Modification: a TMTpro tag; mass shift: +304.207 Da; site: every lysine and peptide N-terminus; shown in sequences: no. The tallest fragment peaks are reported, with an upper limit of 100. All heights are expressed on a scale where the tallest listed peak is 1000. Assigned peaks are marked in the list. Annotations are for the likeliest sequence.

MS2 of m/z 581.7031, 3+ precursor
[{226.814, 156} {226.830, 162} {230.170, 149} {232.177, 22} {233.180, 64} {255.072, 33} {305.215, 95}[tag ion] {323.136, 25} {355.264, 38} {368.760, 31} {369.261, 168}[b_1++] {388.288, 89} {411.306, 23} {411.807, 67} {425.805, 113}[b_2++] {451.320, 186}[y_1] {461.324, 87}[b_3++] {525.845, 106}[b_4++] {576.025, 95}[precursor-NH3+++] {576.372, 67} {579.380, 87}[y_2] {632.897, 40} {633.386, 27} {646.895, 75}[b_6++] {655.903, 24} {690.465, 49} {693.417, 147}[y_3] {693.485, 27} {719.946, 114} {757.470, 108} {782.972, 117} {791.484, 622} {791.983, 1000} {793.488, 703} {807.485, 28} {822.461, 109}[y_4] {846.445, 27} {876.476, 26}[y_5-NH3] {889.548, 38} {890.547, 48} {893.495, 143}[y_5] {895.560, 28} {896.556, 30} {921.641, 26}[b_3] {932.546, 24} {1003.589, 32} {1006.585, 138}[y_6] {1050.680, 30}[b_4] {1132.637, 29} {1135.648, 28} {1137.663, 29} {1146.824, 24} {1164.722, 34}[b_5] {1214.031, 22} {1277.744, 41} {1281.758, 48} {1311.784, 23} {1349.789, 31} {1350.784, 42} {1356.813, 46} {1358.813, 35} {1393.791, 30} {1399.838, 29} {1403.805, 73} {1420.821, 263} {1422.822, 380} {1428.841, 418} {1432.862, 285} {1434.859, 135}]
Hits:
  KIAENQK | confident
Modified residues: only the fixed ones; Molecular formula: C59[13C]21H138N14[15N]6O21; Theoretical neutral mass: 1742.0872 Da; Precursor error: +0.2 ppm; Intensity explained: 22%; Bonds covered: 6 of 6; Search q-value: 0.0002; Source protein: Ribonuclease Y 2 (rny2, Q6ML54); Residues: 289-295; Neutral mass: 1742.087 Da

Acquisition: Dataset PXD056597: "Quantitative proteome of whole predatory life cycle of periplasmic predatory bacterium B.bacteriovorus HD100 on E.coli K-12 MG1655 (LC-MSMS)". The sample derives from Bdellovibrio bacteriovorus HD100. Experimental condition: strain: HD100 and K-12 MG1655; material: cell pellet; genotype: wild type; medium: Ca/HEPES buffer. Proteolytic enzyme: trypsin. Analysis was carried out on Orbitrap Fusion Lumos.